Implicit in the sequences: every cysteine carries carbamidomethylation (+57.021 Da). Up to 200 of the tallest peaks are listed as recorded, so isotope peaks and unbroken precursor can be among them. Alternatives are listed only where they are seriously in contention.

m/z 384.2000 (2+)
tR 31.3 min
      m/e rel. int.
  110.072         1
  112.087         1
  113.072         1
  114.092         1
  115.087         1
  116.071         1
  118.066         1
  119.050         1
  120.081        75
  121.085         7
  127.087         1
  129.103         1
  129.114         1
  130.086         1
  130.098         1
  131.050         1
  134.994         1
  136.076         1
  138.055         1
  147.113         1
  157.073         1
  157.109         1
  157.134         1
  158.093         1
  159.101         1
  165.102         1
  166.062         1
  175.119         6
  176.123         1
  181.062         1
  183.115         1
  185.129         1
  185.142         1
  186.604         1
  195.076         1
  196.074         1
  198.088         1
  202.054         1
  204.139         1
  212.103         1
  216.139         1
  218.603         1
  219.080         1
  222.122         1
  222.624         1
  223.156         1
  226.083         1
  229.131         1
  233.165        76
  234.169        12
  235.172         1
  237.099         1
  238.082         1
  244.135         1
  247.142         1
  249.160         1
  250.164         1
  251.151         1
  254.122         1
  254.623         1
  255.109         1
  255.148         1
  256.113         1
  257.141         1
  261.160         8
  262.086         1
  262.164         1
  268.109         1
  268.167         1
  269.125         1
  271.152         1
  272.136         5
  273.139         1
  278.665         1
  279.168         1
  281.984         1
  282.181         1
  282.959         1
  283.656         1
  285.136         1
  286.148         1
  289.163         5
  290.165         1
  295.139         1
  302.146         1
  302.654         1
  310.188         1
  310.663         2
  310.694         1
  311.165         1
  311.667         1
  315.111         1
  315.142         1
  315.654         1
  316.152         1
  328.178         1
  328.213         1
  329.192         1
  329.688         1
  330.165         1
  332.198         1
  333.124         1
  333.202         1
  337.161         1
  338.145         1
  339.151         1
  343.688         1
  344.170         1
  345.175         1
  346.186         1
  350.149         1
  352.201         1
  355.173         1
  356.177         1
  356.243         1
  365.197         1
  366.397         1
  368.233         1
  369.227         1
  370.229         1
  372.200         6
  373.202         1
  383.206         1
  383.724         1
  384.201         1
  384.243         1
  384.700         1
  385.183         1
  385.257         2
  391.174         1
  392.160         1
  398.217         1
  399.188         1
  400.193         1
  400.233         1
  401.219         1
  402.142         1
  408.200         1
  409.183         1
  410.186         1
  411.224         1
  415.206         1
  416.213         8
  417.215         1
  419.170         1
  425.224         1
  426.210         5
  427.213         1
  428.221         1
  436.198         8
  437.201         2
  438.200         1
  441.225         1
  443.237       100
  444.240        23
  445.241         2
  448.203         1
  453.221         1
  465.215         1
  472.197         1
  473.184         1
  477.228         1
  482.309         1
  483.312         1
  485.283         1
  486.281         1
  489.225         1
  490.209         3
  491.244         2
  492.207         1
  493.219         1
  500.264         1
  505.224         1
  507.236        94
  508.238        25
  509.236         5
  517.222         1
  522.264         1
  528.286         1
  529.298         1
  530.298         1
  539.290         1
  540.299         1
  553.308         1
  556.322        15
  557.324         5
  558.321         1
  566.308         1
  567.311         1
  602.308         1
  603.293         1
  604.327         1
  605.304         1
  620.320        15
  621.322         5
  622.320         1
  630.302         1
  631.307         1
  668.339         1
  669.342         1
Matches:
  FIAM(+15.99)NR, probability 99%
Mods: oxidation on M4
Theoretical neutral mass: 766.3796 Da
Error: +7.6 ppm
Backbone bonds with an ion: 5 of 5
Measured neutral mass: 766.385 Da
What each peak is: imm R-NH3 = 112.087, imm F = 120.081, imm F iso1 = 121.085, imm R = 129.114, y1-H2O = 157.109, IA-CO internal = 157.134, y1-NH3 = 158.093, y1 = 175.119, y1 iso1 = 176.123, IA internal = 185.129, AM(+15.99) internal = 219.080, y4-CH4SO^2+ = 222.122, y4-CH4SO^2+ iso1 = 222.624, a2 = 233.165, a2 iso1 = 234.169, a2 iso2 = 235.172, y4^2+ = 254.122, y4^2+ iso1 = 254.623, b2 = 261.160, M(+15.99)N internal = 262.086, b2 iso1 = 262.164, y2-H2O = 271.152, y2-NH3 = 272.136, y2-NH3 iso1 = 273.139, y5-CH4SO^2+ = 278.665, y5-CH4SO^2+ iso1 = 279.168, y2 = 289.163, y2 iso1 = 290.165, y5^2+ = 310.663, y5^2+ iso1 = 311.165, y5^2+ iso2 = 311.667, b3 = 332.198, AM(+15.99)N internal = 333.124, b3 iso1 = 333.202, prec-CH4SO^2+ = 352.201, y3-CH4SO = 372.200, y3-CH4SO iso1 = 373.202, prec^2+ = 384.201, prec^2+ iso1 = 384.700, y3-NH3 = 419.170, y3 = 436.198, y3 iso1 = 437.201, y4-CH4SO = 443.237, y4-CH4SO iso1 = 444.240, y4-CH4SO iso2 = 445.241, y4-H2O = 489.225, y4-NH3 = 490.209, y4 = 507.236, y4 iso1 = 508.238, y5-CH4SO = 556.322, y5-CH4SO iso1 = 557.324, y5-NH3 = 603.293, y5 = 620.320, y5 iso1 = 621.322

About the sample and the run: Species of origin: Homo sapiens. The sample was digested using trypsin. Acquired with HCD fragmentation.